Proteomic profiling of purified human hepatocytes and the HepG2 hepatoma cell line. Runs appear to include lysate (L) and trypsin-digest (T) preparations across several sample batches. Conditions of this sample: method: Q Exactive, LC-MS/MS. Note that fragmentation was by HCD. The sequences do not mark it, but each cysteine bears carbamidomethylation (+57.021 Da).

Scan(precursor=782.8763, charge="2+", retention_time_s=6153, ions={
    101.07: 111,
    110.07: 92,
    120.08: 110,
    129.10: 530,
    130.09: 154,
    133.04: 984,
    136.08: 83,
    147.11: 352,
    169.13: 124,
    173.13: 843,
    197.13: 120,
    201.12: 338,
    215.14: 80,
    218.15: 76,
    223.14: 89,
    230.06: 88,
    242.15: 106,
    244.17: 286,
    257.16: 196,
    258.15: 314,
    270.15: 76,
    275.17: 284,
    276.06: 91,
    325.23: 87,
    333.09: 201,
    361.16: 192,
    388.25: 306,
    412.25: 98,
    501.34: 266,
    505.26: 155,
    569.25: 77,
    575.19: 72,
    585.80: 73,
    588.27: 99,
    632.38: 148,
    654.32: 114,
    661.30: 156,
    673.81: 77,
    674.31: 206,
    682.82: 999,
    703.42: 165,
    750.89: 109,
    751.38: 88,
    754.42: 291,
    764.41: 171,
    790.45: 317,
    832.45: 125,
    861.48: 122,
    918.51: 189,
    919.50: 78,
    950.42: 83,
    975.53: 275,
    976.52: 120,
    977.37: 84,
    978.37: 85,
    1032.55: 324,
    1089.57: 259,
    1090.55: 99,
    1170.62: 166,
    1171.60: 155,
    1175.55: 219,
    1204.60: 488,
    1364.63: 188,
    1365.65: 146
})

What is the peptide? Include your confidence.
SICN(+0.98)GGGGASAMLIQK
Assignment confidence: 99%

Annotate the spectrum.
immonium Q (101.07), y1-H2O (129.10), y1-NH3 (130.09), immonium C(cam) (133.04), y1 (147.11), a2 (173.13), b2 (201.12), int(IQ) (242.15), y2-H2O (257.16), y2-NH3 (258.15), y2 (275.17), int(CN(+0.98)) (276.06), int(CN(+0.98)G) (333.09), b3 (361.16), y3 (388.25), y4 (501.34), y5 (632.38), y14-H2O^2 (673.81), y14-NH3^2 (674.31), y14^2 (682.82), y6 (703.42), y7 (790.45), y8 (861.48), y9 (918.51), y10 (975.53), y11 (1032.55), y12 (1089.57), y13 (1204.60), y14 (1364.63)

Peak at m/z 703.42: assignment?
mz=703.42; ion=y6; description=the last 6 residues (AMLIQK), charge 1+

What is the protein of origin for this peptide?
Acetyl-CoA acetyltransferase, mitochondrial (ACAT1, P24752), residues 411 to 426.

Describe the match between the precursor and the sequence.
Expected m/z 782.8765; deviation -0.3 ppm.